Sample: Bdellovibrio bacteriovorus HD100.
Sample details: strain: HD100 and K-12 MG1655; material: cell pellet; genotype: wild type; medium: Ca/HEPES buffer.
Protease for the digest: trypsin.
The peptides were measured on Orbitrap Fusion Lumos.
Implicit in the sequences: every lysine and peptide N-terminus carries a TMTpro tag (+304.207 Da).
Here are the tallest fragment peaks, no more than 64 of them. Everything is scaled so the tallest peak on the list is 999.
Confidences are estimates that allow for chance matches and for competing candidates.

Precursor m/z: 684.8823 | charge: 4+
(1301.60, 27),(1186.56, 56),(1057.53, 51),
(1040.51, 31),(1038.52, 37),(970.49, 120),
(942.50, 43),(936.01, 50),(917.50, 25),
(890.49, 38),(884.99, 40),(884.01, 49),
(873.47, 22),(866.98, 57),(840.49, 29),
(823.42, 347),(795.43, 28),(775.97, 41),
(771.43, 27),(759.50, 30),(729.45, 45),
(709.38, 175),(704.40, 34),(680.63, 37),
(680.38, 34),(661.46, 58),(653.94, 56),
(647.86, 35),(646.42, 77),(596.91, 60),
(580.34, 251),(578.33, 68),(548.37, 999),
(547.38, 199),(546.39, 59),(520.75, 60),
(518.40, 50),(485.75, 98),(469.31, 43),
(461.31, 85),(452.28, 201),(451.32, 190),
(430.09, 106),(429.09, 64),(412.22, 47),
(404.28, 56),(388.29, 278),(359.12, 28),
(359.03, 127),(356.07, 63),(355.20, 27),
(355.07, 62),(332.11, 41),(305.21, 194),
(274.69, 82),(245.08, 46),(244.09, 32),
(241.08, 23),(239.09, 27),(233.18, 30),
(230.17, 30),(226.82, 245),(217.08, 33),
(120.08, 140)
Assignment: FQENFSEDENVKIPK (0.99)
Elemental formula: C105[13C]21H197N23[15N]6O37; Monoisotopic mass: 2735.4952 Da; Precursor error: +1.8 ppm; Matched intensity: 67%; Bonds covered: 14 of 14; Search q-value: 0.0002; Protein: Gene product involved in ubiquinone production (aarF, Q6MQN8); Neutral mass: 2735.500 Da
Ions assigned:
y2	548.37
b4	823.42
b2	580.34
b1	452.28
y4++	547.38
intact tag	305.21
y1	451.32
b3	709.38
imm F	120.08
b5	970.49
y2++	274.69
internal NVK	646.42
y5++	596.91
internal KI	546.39
y3	661.46
b7	1186.56
y6++	653.94
b6	1057.53
internal KI-CO	518.40
y10++	884.01
internal ED	245.08
a5	942.50
internal SED	332.11
y8++	775.97
p-H2O++++ 13C	680.63
b12++	1038.52
p-H2O++++	680.38
internal SE	217.08
internal EN	244.09
b6-NH3	1040.51
internal NVKI	759.50
y9++	840.49
internal DEN	359.12
a4	795.43
b8	1301.60